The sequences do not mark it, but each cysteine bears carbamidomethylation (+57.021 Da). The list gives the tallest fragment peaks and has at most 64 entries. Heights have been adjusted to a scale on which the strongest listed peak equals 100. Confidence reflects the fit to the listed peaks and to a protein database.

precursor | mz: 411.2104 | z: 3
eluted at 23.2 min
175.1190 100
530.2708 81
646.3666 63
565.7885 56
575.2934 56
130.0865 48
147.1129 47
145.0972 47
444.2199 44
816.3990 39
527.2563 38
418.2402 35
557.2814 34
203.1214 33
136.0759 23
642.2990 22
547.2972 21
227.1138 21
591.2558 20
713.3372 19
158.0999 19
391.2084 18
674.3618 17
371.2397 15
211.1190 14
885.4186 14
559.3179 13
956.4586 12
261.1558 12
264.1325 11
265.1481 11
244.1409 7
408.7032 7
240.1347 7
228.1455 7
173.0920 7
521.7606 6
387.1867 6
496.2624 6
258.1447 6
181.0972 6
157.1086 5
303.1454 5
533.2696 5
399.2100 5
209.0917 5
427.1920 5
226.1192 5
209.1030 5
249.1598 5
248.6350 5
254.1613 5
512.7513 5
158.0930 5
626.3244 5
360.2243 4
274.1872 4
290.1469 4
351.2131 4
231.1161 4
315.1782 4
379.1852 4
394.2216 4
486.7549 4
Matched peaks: 175.1190 y1 +R, 290.1469 y2 +D, 418.2402 y3 +K, 533.2696 y4 +D, 816.3990 y6 +PW, 408.7032 y6^2, 486.7549 y7^2 +R, 530.2708 y8^2 +S, 565.7885 y9^2 +A, 173.0920 b2 +TA, 157.1086 y1-H2O, 158.0930 y1-NH3, 521.7606 y8-NH3^2, 557.2814 y9-NH3^2, 145.0972 a2, 315.1782 int. ASR
Shortlist:
#1 TASRPWDKDR (0.99)
Modified residues: none | Calculated mass: 1230.6105 Da | Mass error: -0.9 ppm | Matched intensity: 37% | Bonds covered: 8 of 9 | Protein: 3-oxoacyl-[acyl-carrier-protein] synthase I, chloroplastic (KK1_028632, A0A151S4B4) | Residues the ladder does not order: P5-W6

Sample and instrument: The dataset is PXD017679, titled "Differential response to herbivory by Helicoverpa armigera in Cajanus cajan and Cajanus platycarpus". organism=Cajanus cajan. Sample conditions: material: leaf. Protease for the digest: trypsin. Data acquired on Q Exactive HF.